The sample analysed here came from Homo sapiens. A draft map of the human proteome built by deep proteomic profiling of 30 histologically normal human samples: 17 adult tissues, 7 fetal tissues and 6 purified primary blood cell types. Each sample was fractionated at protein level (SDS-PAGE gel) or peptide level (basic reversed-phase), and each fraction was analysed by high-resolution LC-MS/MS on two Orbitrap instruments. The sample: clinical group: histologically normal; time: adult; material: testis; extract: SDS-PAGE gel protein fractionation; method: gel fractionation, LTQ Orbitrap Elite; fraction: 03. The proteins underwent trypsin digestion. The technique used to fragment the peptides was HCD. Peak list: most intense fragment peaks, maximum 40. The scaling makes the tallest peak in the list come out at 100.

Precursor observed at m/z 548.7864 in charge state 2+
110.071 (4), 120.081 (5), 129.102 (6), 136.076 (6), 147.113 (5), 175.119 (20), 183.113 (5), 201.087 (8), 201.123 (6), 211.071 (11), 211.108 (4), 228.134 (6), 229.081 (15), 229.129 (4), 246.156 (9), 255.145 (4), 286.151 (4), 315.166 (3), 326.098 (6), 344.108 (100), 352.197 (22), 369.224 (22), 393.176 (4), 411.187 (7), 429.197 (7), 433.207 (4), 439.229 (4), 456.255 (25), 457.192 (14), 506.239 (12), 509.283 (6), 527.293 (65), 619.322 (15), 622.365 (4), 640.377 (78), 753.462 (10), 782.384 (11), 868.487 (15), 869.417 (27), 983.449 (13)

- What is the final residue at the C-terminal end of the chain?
  Residue: arginine (R).

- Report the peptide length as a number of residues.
  10 amino acid residues.

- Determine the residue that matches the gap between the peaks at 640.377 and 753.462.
  Delta = 113.085; match: leucine or isoleucine (L/I) (residue mass 113.084).

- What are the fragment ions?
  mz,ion
175.119,y1
369.224,y3
456.255,y4
527.293,y5
640.377,y6
753.462,y7
868.487,y8
229.081,b2
344.108,b3
457.192,b4
255.145,y2-NH3
352.197,y3-NH3
439.229,y4-NH3
509.283,y5-H2O
622.365,y6-H2O
211.071,b2-H2O
326.098,b3-H2O
201.087,a2
429.197,a4

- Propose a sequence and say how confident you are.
  (ac)-ADDILASPPR
Chance of being right: 99%

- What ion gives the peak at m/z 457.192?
  m/z 457.192 = b4; the first 4 residues (ADDI), charge 1+.